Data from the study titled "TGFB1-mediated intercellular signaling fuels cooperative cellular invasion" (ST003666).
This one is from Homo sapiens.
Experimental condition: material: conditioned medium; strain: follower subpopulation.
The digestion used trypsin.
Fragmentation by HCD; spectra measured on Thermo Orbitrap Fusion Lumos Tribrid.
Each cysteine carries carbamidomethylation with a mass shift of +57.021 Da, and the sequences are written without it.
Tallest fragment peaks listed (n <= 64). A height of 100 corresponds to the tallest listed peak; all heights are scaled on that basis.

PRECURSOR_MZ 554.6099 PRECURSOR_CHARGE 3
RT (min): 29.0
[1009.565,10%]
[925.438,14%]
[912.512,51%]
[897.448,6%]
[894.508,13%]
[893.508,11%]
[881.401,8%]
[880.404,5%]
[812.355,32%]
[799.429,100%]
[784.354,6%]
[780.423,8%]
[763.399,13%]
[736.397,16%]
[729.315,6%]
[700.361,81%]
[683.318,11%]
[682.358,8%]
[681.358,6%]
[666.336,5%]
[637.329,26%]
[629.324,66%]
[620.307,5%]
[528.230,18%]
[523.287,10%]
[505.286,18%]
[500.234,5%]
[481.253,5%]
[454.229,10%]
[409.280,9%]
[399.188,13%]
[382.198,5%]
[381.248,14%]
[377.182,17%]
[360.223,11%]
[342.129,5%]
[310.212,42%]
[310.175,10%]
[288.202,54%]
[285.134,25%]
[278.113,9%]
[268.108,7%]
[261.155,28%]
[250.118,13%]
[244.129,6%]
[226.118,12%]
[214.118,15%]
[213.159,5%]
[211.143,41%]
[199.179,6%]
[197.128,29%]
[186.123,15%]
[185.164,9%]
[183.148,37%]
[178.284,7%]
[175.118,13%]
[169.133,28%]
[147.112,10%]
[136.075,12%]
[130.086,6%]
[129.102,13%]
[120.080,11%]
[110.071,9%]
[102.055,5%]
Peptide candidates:
#1 APYQGPDAVPGALDYK [moderate, 75%]
Observed mass: 1660.808 Da
Labelled peaks: 763.399 y7+, 129.102 y1-H2O+, 136.075 Y immonium, 147.112 y1+, 310.175 y2+, 881.401 b9-H2O+, 729.315 b7+, 130.086 y1-NH3+, 666.336 y6+, 382.198 y7++